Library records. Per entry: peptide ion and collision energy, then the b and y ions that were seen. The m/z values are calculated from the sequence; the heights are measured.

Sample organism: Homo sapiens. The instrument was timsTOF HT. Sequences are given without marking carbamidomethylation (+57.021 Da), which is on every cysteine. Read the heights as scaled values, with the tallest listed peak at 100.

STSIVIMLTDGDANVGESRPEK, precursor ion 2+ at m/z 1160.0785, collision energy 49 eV
373.2082	100	y3
601.3555	38	b6
802.4053	67	y7
1086.5538	52	y10
1201.5808	46	y11
1258.6022	74	y12
1304.6403	56	b13

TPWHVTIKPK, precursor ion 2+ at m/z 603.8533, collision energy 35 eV
244.1656	68	y2
372.2605	44	y3
385.1870	68	b3
522.2460	68	b4
586.3923	45	y5
621.3143	69	b5
685.4607	100	y6
722.3621	46	b6
822.5196	42	y7
835.4461	96	b7
963.5411	37	b8
1008.5989	57	y8

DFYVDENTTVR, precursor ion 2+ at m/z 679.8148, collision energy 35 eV
263.1026	26	b2
375.2350	28	y3
426.1660	100	b3
590.3256	22	y5
719.3682	32	y6
834.3952	36	y7
933.4636	26	y8
1096.5270	18	y9

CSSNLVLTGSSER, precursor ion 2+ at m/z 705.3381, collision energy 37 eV
248.0699	62	b2
335.1020	99	b3
478.2256	89	y4
535.2471	58	y5
562.2289	91	b5
636.2947	93	y6
661.2974	65	b6
749.3788	99	y7
774.3815	62	b7
848.4472	74	y8
932.4506	100	b9
961.5313	47	y9
1075.5742	49	y10
1162.6062	81	y11
1249.6383	59	y12

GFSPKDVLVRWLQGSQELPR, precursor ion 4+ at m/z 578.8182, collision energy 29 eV
272.1717	48	y2
292.1292	30	b3
321.6821	57	y5(2+)
385.2558	50	y3
472.2660	42	b9(2+)
514.2984	74	y4
517.2769	51	b5
550.3166	47	b10(2+)
607.3198	29	y10(2+)
632.3038	38	b6
642.3569	42	y5
643.3562	47	b11(2+)
685.3704	26	y11(2+)
699.8983	39	b12(2+)
729.3890	45	y6
731.3723	30	b7
734.9046	40	y12(2+)
763.9276	100	b13(2+)
786.4105	31	y7
791.4467	53	y13(2+)
792.4383	48	b14(2+)
835.9543	31	b15(2+)
844.4564	17	b8
899.9836	28	b16(2+)
962.5418	23	y16(2+)
964.5049	67	b17(2+)

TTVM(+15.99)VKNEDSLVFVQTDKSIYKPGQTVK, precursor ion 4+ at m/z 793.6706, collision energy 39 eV
302.1711	20	b3
315.1845	42	y6(2+)
347.2289	20	y3
379.2320	42	y7(2+)
449.2065	62	b4
517.7448	39	b9(2+)
548.2748	32	b5
561.2608	44	b10(2+)
617.8029	100	b11(2+)
629.3617	86	y6
667.3370	49	b12(2+)
676.3698	40	b6
682.3826	31	y12(2+)
732.9065	69	y13(2+)
740.8712	41	b13(2+)
757.4567	25	y7
790.4128	26	b7
796.9358	100	y14(2+)
846.4700	33	y15(2+)
920.0042	65	y16(2+)
920.5200	86	y8
969.5384	37	y17(2+)
1026.0804	31	y18(2+)
1026.5195	36	b18(2+)
1033.6040	20	y9
1069.5964	23	y19(2+)
1120.6361	22	y10
1121.5143	25	b10
1234.5984	33	b11
1312.7002	19	y23(2+)
1333.6667	16	b12
1480.7352	15	b13